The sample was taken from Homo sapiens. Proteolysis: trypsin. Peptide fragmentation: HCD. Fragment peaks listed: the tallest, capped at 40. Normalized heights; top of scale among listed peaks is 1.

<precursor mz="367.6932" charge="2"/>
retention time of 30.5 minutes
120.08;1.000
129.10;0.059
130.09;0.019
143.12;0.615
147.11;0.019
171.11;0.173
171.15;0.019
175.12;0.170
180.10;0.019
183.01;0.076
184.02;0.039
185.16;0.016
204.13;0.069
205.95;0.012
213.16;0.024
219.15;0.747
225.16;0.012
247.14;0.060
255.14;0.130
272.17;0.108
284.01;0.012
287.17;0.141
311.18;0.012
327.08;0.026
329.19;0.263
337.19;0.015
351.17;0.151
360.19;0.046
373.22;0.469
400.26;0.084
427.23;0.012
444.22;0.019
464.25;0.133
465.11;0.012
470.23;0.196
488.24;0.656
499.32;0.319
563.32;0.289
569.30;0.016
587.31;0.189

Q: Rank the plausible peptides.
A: FVDTPR
Probability: 99%
Other contenders: none

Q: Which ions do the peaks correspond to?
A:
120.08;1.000 immonium F
129.10;0.059 ?
130.09;0.019 ?
143.12;0.615 ?
147.11;0.019 ?
171.11;0.173 ?
171.15;0.019 ?
175.12;0.170 y(1)
180.10;0.019 ?
183.01;0.076 ?
184.02;0.039 ?
185.16;0.016 ?
204.13;0.069 ?
205.95;0.012 ?
213.16;0.024 ?
219.15;0.747 a(2)
225.16;0.012 ?
247.14;0.060 b(2)
255.14;0.130 y(2)-17
272.17;0.108 y(2)
284.01;0.012 ?
287.17;0.141 ?
311.18;0.012 ?
327.08;0.026 ?
329.19;0.263 ?
337.19;0.015 ?
351.17;0.151 ?
360.19;0.046 ?
373.22;0.469 y(3)
400.26;0.084 ?
427.23;0.012 ?
444.22;0.019 ?
464.25;0.133 ?
465.11;0.012 ?
470.23;0.196 y(4)-18
488.24;0.656 y(4)
499.32;0.319 ?
563.32;0.289 ?
569.30;0.016 y(5)-18
587.31;0.189 y(5)

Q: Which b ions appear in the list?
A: b2.

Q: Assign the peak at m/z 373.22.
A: The ion observed at m/z 373.22 is y(3). It represents the last 3 residues (TPR), charge 1+.

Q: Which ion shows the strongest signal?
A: The ion at m/z 120.08 is immonium F, corresponding to the immonium ion of phenylalanine.

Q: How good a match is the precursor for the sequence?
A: The m/z calculates to 367.6952, so the error is -5.5 ppm.